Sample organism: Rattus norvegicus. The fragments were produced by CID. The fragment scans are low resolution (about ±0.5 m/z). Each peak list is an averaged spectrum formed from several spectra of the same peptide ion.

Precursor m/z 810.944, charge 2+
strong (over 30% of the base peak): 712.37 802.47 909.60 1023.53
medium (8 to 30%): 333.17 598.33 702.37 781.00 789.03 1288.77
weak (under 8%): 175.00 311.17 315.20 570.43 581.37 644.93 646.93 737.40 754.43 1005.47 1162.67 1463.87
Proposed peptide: INTLRPVDLHETGR, probable
Mods: none
Chemical formula: C69H117N23O22
Theoretical neutral mass: 1619.8744 Da
Bonds covered: 6 of 13
Protein: NXPE family member 4 (Nxpe4, Q5XI89)
Residues: 363-376
Fragment annotation:
175.00  y(1)
311.17  b(3)-H2O
315.20  y(3)-H2O
333.17  y(3)
570.43  a(5)
598.33  b(5)
644.93  b(11)^2
646.93  y(11)^2
712.37  y(6)
754.43  y(13)^2
909.60  b(8)
1023.53  y(9)
1162.67  y(10)-NH3
1288.77  b(11)